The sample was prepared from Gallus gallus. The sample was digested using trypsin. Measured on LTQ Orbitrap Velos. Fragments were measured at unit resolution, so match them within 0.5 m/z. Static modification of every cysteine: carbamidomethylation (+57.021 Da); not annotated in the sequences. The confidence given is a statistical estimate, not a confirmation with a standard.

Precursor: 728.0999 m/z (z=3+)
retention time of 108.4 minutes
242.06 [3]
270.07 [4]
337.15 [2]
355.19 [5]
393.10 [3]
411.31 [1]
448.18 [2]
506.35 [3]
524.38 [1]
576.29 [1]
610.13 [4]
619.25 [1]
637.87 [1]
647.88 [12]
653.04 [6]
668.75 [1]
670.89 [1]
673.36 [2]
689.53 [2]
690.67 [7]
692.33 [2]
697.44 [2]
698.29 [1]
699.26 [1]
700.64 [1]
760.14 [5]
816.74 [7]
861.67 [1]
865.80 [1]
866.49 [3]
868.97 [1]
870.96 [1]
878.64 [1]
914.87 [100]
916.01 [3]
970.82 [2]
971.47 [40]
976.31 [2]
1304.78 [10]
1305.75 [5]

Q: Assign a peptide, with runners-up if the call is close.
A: IKLPVITIPEELFLKSEGR (firm, 99%)

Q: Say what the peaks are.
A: b2+ at 242.06 | b3-H2O+ at 337.15 | b3+ at 355.19 | y4+ at 448.18 | y16+++ at 610.13 | y17+++ at 647.88 | y11++ at 653.04 | y18+++ at 690.67 | y13++ at 760.14 | y14++ at 816.74 | y16++ at 914.87 | y17++ at 971.47 | y11+ at 1304.78 | y11+ iso1 at 1305.75

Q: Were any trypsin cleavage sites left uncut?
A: 2 left uncut: after K2 and K15.

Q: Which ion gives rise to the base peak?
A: Assignment for m/z 914.87: y16++, i.e. the last 16 residues (PVITIPEELFLKSEGR), charge 2+.

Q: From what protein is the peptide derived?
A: Apolipoprotein B (APOB, A0A8V0XV56), residues 1258 to 1276.

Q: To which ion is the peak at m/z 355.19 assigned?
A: The signal at m/z 355.19 is annotated b3+: the first 3 residues (IKL), charge 1+.